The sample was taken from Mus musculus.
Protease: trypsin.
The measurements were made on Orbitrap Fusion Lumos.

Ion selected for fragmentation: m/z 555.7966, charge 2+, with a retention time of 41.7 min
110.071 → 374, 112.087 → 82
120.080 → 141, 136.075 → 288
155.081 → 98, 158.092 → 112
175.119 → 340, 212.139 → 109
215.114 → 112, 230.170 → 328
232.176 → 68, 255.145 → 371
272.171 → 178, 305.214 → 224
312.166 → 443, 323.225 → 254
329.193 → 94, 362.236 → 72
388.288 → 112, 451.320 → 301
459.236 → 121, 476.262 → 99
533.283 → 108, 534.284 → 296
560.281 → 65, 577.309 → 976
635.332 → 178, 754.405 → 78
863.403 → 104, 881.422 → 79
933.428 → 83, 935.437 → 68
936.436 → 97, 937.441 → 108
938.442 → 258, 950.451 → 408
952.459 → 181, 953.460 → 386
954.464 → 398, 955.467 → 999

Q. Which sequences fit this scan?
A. [+304.2071]-GGDTFGPR
Conf.: firm, 99%

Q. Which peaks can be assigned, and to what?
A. R-17 immonium = 112.087, F immonium = 120.080, y1-17 = 158.092, y1 = 175.119, y2-17 = 255.145, y2 = 272.171, tag ion = 305.214, y3-17 = 312.166, y3 = 329.193, b1 = 362.236, y4-17 = 459.236, y4 = 476.262, b3 = 534.284, y5-17 = 560.281, y5 = 577.309, b4 = 635.332